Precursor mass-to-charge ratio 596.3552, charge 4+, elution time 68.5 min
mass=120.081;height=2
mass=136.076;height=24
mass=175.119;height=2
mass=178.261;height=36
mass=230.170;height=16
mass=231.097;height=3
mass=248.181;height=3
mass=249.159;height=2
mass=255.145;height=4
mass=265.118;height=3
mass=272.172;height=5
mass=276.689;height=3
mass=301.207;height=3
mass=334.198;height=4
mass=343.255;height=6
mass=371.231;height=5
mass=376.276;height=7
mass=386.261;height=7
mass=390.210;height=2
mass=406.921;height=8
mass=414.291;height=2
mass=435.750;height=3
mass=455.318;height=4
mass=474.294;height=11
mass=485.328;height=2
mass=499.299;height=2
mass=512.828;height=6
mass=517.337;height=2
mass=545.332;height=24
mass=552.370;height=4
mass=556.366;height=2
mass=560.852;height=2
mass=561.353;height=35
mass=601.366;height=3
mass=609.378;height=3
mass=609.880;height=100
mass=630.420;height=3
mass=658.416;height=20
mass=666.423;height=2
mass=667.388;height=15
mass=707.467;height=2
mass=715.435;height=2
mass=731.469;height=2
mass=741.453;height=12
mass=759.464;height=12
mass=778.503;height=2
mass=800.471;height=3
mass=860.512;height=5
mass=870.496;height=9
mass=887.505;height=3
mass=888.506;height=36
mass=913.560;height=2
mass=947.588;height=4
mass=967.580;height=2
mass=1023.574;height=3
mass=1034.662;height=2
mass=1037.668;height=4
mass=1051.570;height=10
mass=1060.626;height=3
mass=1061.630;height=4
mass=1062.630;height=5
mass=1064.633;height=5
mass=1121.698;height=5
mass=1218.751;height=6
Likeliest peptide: (tmt)-LMALTEYIPPK(tmt)PAINPR 99%
Mods: a TMT 6/10/11-plex tag on the N-terminus and a TMT 6/10/11-plex tag on K11
Theoretical neutral mass: 2381.3911 Da
Mass error: +0.3 ppm
Share of listed intensity explained: 75%
Measured neutral mass: 2381.392 Da
Residues whose order the peaks leave open: P12-A13, I14-N15
Explained peaks: 609.880 y9^2 | 888.506 b6 | 561.353 y8^2 | 136.076 Y immonium | 545.332 b3 | 658.416 b4 | 230.170 cleaved tag | 667.388 y6 | 741.453 b5-H2O | 759.464 b5 | 474.294 b2 | 1051.570 b7 | 870.496 b6-H2O | 406.921 y9^3 | 343.255 b1 | 1218.751 y9 | 512.828 y7^2 | 860.512 a6 | 272.172 y2 | 1121.698 y8 | 255.145 y2-NH3 | 455.318 internal PK(tmt) | 552.370 internal PPK(tmt) | 334.198 y6^2 | 231.097 internal TE | 1023.574 a7 | 601.366 y9-NH3^2 | 630.420 a4 | 666.423 y10^2 | 499.299 y4 | 731.469 a5 | 517.337 a3 | 175.119 y1

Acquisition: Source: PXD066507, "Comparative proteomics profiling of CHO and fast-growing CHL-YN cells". The material is from Cricetulus griseus. Recorded for this sample: tmt channels: CHO-K1-IgG cells, CHL-YN-IgG cells, lung tissue (triplicates); fraction: 23. Proteins were digested with trypsin. Fragmentation by HCD; spectra measured on Orbitrap Fusion Lumos.